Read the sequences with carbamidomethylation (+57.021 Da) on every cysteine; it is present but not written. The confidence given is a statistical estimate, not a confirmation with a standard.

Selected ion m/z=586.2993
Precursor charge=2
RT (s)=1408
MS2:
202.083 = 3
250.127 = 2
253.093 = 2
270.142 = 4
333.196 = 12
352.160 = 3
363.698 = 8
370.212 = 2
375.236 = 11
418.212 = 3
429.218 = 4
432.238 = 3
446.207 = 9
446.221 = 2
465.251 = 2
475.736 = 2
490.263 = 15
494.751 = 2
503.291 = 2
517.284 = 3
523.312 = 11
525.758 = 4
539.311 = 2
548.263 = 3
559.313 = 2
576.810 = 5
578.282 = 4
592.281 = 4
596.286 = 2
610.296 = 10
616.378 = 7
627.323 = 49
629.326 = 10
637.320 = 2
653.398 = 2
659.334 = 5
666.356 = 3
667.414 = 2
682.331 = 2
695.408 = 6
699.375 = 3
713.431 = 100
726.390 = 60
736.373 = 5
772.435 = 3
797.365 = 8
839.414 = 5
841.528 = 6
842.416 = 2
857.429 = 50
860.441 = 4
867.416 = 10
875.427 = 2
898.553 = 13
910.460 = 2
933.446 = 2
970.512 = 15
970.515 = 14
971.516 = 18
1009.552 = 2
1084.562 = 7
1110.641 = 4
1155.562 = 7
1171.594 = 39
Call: SNIMVHDLSR
Confidence: 0.99
Chemical formula: C48H82N16O16S | Backbone bonds with an ion: 7 of 9 | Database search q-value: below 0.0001 | Residues whose order the peaks leave open: L8-R10
Matched peaks: 726.390 [y6], 857.429 [y7], 627.323 [y5], 1171.594 [parent], 490.263 [y4], 970.515 [y8], 375.236 [y3], 610.296 [y5-NH3], 446.207 [b4], 363.698 [y6++], 797.365 [b7], 1084.562 [y9], 839.414 [y7-H2O], 429.218 [y7++], 352.160 [VHD internal], 202.083 [b2], 418.212 [a4], 682.331 [b6], 253.093 [HD internal]

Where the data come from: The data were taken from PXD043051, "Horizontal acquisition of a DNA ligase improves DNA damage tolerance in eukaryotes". Taxonomy: Adineta vaga. The enzyme used for digestion was trypsin. Measurements were performed with timsTOF Pro as the instrument.